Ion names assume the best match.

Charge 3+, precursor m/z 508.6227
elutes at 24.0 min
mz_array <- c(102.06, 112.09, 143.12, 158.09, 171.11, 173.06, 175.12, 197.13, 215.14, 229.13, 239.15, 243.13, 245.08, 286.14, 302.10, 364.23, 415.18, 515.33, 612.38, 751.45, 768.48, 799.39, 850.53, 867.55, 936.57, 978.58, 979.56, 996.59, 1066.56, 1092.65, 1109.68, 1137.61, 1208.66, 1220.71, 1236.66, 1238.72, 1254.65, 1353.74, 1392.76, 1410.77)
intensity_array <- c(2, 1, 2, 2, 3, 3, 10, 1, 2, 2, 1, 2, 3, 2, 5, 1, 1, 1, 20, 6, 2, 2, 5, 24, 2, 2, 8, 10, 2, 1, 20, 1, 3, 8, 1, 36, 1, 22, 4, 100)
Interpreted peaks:
ion	m/z
y1 +R	175.12
y5	515.33
y6 +P	612.38
y7 +R	768.48
y8 +V	867.55
y9 +E	996.59
y10 +I	1109.68
y11 +E	1238.72
y12 +D	1353.74
y13 +G	1410.77
b2 +IG	171.11
b3 +D	286.14
b4 +E	415.18
b10	1066.56
y1-17	158.09
y2-17	229.13
y7-17	751.45
y8-17	850.53
y9-18	978.58
y9-17	979.56
y10-17	1092.65
y11-18	1220.71
y13-18	1392.76
a2	143.12
internal GD	173.06
internal EI-28	215.14
internal EI	243.13
internal DE	245.08
internal GDE	302.10
immonium E	102.06
immonium R-17	112.09
Rank 1: IGDEIEVRPGIVAR
Conf.: 99%
Runners-up: n/a
Chemical formula: C66H114N20O21
Bond coverage: 11 of 13
Species: Acanthamoeba castellanii

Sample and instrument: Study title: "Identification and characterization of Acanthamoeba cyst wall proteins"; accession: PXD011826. Organism of origin: Acanthamoeba castellanii str. Neff. Proteomic identification of cyst wall proteins of Acanthamoeba castellanii from purified mature cyst walls. Biological replicates were digested in solution or in gel with trypsin or chymotrypsin and analysed by LC-MS/MS to identify lectin families. Conditions of this sample: strain: Neff; material: purified mature cyst walls. Cleaved with trypsin.